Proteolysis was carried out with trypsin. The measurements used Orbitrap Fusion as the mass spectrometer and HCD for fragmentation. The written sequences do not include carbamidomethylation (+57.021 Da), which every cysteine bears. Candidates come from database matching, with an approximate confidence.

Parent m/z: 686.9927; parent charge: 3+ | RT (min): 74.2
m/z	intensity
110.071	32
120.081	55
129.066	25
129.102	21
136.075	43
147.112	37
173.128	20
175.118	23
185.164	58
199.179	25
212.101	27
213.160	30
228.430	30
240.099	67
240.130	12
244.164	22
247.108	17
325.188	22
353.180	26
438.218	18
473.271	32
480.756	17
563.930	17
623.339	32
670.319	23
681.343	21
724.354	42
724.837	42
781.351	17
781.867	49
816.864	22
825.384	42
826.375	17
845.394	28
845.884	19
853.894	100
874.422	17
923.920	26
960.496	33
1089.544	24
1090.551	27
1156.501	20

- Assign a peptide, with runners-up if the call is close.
  [Gln->pyro-Glu]-QQLGSDSGDVESHLSFLEK
Confidence in the match: 0.99

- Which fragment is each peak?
  - imm(H), 110.071
- imm(F), 120.081
- y1-18, 129.102
- y1, 147.112
- a2, 212.101
- b2, 240.099
- a3, 325.188
- b3, 353.180
- y8^2, 480.756
- y5, 623.339
- y13^2, 724.354
- y14^2, 781.867
- y15-17^2, 816.864
- y15^2, 825.384
- y16^2, 853.894
- y9, 1089.544
- y9 isotope, 1090.551

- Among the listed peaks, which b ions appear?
  b2 and b3.

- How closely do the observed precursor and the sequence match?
  Calculated m/z 686.9920 implies an error of +1.0 ppm.

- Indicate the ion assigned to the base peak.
  Identity of m/z 853.894: y16^2 - the last 16 residues (GSDSGDVESHLSFLEK), charge 2+.